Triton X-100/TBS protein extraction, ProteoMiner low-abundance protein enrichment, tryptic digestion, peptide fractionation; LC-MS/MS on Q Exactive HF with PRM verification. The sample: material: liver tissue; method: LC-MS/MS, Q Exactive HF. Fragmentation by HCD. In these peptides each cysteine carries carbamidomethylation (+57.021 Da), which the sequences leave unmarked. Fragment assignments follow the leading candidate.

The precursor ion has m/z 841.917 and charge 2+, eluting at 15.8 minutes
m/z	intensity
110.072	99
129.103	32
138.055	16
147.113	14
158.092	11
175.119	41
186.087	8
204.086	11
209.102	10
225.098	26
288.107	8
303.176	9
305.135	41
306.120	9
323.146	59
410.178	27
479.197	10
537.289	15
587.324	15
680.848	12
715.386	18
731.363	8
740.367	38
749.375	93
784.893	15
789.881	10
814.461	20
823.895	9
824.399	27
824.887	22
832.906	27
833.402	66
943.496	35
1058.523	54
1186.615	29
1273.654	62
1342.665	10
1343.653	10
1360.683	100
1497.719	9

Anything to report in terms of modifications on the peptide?
No, nothing to report.

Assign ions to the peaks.
175.119 = y1 +R | 303.176 = y2 +Q | 587.324 = y5 +NAV | 715.386 = y6 +Q | 814.461 = y7 +V | 943.496 = y8 +E | 1058.523 = y9 +D | 1186.615 = y10 +K | 1273.654 = y11 +S | 1360.683 = y12 +S | 680.848 = y12++ | 749.375 = y13++ +H | 784.893 = y14++ +A | 186.087 = b2 +NA | 323.146 = b3 +H | 410.178 = b4 +S | 1342.665 = y12-H2O | 1343.653 = y12-NH3 | 740.367 = y13-H2O++ | 305.135 = b3-H2O | 306.120 = b3-NH3 | 479.197 = b5-H2O | 158.092 = a2 | 832.906 = parent-H2O++ | 833.402 = parent-NH3++ | 209.102 = int. AH | 225.098 = int. HS | 110.072 = Imm-H

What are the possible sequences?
{"NAHSSKDEVQNAVQR": "very high"}